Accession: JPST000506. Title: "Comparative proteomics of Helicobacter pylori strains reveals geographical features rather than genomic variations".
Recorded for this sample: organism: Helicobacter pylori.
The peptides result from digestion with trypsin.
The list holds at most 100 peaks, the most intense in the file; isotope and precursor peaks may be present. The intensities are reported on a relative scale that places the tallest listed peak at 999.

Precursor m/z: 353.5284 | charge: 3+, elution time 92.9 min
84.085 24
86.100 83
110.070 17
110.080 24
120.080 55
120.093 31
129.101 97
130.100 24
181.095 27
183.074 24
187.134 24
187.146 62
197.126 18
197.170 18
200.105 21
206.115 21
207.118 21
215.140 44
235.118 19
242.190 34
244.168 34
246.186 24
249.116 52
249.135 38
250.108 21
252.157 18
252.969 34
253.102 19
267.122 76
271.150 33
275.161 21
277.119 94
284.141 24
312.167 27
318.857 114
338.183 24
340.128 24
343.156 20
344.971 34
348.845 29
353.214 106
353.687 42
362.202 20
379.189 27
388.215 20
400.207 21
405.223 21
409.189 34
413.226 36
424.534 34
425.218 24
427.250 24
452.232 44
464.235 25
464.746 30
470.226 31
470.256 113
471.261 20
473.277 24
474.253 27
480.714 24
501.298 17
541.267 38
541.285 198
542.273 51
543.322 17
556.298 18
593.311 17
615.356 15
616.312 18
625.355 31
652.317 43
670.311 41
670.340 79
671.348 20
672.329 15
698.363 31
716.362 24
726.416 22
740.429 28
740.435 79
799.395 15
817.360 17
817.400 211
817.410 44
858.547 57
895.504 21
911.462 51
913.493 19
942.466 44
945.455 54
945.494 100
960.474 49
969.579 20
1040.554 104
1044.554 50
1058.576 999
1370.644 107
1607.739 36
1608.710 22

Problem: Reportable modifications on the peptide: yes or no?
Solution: No, none.

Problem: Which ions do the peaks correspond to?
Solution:
| m/z | ion |
|---|---|
| 1058.576 | precursor |
| 817.400 | y7 |
| 541.285 | y5 |
| 470.256 | y4 |
| 945.494 | y8 |
| 86.100 | immonium L/I |
| 670.340 | y6 |
| 120.080 | immonium F |
| 452.232 | y4-H2O |
| 652.317 | y6-H2O |
| 413.226 | y3 |
| 242.190 | b2 |
| 271.150 | y5²⁺ |
| 464.746 | y8-NH3²⁺ |
| 464.235 | y8-H2O²⁺ |
| 207.118 | y3²⁺ |
| 471.261 | y4 M+1 |
| 671.348 | y6 M+1 |
| 110.070 | immonium H |
| 799.395 | y7-H2O |

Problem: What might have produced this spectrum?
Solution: LKFEAGTHR
Match confidence: 99%

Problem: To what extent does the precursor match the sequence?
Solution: The calculated m/z comes out at 353.5296, for an error of -3.3 ppm.

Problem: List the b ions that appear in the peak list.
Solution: b2.

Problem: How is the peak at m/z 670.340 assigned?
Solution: The peak at m/z 670.340 comes from y6, that is, the last 6 residues (EAGTHR), charge 1+.